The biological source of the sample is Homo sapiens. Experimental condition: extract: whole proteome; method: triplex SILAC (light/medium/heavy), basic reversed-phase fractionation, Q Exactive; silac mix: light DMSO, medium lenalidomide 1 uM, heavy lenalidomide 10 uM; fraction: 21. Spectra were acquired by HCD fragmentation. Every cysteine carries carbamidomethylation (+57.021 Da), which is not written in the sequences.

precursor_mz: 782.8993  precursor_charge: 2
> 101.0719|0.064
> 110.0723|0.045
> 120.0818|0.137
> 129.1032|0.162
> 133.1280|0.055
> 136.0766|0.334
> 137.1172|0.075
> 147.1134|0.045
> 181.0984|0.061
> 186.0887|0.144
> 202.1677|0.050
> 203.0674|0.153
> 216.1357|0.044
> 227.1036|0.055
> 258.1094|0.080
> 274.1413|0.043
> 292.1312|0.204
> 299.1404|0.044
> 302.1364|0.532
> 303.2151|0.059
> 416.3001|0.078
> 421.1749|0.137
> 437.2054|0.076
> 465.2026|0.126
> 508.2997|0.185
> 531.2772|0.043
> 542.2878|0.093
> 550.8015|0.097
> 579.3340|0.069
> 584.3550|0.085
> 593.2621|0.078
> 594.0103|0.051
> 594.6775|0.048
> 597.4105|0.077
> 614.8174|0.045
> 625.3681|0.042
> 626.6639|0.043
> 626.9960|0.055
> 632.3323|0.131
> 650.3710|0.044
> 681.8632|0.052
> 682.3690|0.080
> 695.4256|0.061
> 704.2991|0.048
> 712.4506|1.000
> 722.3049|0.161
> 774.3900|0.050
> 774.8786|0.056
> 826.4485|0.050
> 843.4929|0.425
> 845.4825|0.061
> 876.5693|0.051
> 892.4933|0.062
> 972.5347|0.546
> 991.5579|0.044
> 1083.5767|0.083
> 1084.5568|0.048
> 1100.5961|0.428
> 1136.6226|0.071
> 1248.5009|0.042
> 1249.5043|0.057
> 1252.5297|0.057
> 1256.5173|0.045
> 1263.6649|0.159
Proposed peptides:
* SDVYQEMPAQLRK, secure
Modified residues: none; Molecular formula: C67H109N19O22S; Explained intensity: 72%; Bonds covered: 9 of 12; Measured neutral mass: 1563.784 Da; Order taken from the database: S1-D2, P8-Q10
Fragment matches: imm(Q) 101.0719; y1-H2O 129.1032; imm(Y) 136.0766; y1 147.1134; b2 203.0674; int QE 258.1094; a3 274.1413; int YQ 292.1312; b3 302.1364; y2 303.2151; y3 416.3001; int YQE 421.1749; a4 437.2054; b4 465.2026; y9-NH3²⁺ 542.2878; y9²⁺ 550.8015; b5 593.2621; y10²⁺ 632.3323; y11²⁺ 681.8632; y11²⁺ isotope 682.3690; y6-NH3 695.4256; b6-H2O 704.2991; y6 712.4506; b6 722.3049; precursor-NH3²⁺ 774.3900; y7 843.4929; y8 972.5347; y9-NH3 1083.5767; y9 1100.5961; y10 1263.6649